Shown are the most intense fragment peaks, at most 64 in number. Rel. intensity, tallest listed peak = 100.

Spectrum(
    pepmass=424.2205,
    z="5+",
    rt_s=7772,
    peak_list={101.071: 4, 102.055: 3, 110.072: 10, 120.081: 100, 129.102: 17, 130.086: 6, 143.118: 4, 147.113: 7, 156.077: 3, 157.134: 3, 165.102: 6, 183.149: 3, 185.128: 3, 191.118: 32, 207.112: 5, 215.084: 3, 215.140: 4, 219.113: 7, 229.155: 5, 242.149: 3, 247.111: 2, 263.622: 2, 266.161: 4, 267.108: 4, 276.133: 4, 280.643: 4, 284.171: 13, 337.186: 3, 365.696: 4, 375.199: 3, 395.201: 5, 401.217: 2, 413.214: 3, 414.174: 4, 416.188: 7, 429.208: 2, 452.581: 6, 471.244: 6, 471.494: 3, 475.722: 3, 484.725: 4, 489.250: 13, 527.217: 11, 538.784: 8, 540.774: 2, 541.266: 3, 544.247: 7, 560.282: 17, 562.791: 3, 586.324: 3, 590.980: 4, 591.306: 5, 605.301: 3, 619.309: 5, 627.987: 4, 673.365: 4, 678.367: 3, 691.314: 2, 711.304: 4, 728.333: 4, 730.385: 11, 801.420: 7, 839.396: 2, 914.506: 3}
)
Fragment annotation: imm. Q (101.071); imm. E (102.055); imm. H (110.072); imm. F (120.081); y1-H2O (129.102); y1-NH3 (130.086); y1 (147.113); internal LA-CO (157.134); internal LA (185.128); a2 (191.118); y3²⁺ (207.112); b2 (219.113); internal LAG (242.149); y2-H2O (266.161); internal EH (267.108); internal FQ (276.133); y4²⁺ (280.643); y2 (284.171); y5²⁺ (337.186); y6²⁺ (365.696); y3-H2O (395.201); y7²⁺ (401.217); y3 (413.214); internal FEH (414.174); b4-H2O (416.188); y12³⁺ (452.581); y4 (560.282); y10²⁺ (586.324); y16³⁺ (590.980); y5 (673.365); y12²⁺ (678.367); y6 (730.385); y7 (801.420); y8 (914.506)
Sequence: AFQSGRDPSKELAGLFEHK
Confidence: 0.99
Other possibilities: -
Modified residues: none | Formula: C94H145N27O29 | Monoisotopic mass: 2116.0702 Da | Backbone bonds with an ion: 12 of 18 | Organism: Homo sapiens | Order not fixed by the main ion series: A1-F2, S4-D7, P8-S9, K10-E11

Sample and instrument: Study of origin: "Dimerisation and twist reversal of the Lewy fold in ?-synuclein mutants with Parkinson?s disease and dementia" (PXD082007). Species: Homo sapiens. Enzyme: trypsin. Fragmentation was carried out by HCD.